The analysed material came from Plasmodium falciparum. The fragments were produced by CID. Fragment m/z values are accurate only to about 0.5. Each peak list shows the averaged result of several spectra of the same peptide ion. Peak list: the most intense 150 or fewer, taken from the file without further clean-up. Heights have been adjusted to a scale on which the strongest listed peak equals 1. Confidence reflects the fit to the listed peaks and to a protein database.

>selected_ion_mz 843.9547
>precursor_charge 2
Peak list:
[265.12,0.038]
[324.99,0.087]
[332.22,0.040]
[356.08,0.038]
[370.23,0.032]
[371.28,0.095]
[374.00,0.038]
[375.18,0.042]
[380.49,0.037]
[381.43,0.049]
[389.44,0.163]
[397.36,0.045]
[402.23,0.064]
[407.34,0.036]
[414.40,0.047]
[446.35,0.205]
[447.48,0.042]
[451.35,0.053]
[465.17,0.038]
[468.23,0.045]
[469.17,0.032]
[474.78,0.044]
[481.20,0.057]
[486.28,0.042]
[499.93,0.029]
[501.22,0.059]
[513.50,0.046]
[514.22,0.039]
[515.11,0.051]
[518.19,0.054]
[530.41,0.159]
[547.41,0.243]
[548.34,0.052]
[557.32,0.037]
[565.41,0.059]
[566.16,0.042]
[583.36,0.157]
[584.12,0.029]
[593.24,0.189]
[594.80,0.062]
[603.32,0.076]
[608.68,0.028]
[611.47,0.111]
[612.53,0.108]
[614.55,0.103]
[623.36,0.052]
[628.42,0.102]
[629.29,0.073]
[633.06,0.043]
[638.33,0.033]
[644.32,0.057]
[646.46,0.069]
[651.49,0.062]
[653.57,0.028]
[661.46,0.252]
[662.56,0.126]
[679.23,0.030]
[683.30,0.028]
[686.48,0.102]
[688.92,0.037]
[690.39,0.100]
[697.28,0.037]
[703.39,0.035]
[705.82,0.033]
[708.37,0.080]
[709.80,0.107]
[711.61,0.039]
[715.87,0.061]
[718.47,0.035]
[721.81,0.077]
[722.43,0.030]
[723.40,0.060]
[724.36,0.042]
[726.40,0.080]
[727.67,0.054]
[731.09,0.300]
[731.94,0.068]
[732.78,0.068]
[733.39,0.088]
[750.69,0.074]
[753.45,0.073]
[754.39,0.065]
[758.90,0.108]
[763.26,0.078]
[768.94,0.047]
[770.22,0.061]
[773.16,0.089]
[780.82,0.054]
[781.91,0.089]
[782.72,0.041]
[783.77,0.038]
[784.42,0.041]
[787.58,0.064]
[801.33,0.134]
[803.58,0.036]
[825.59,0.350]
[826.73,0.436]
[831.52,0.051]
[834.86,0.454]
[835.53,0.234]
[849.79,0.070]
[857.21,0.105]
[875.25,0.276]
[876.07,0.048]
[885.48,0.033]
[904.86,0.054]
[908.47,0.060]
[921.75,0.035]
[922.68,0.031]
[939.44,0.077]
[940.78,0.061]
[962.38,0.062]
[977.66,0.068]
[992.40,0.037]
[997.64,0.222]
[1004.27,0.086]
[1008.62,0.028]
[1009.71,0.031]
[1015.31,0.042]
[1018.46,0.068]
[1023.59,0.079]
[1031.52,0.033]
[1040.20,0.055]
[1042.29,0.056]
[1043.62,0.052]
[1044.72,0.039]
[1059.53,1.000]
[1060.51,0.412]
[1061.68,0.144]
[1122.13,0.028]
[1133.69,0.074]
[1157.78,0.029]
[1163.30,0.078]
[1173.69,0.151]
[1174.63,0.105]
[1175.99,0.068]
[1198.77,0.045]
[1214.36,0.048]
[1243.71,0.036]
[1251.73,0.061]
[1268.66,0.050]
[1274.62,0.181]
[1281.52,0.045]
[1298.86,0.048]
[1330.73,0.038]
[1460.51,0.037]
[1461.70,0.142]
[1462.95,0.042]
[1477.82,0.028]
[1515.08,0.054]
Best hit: LIGETNPLTSNTGTIR 99%
PTMs: none
Molecular formula: C71H123N21O26
Cleavages seen: 8 of 15
Assigned peaks:
| m/z | ion |
|---|---|
| 389.44 | y3 |
| 446.35 | y4 |
| 547.41 | y5 |
| 661.46 | y6 |
| 1059.53 | y10 |
| 1173.69 | y11 |
| 1274.62 | y12 |
| 731.09 | y14++ |
| 628.42 | b6 |
| 371.28 | y3-H2O |
| 831.52 | y8-H2O |
| 611.47 | b6-NH3 |
| 708.37 | b7-NH3 |
| 1008.62 | b10-H2O |
| 530.41 | y5-NH3 or y10++ |
| 834.86 | precursor-H2O++ |
| 447.48 | y4 13C |
| 548.34 | y5 13C |
| 662.56 | y6 13C |
| 1060.51 | y10 13C |
| 1174.63 | y11 13C |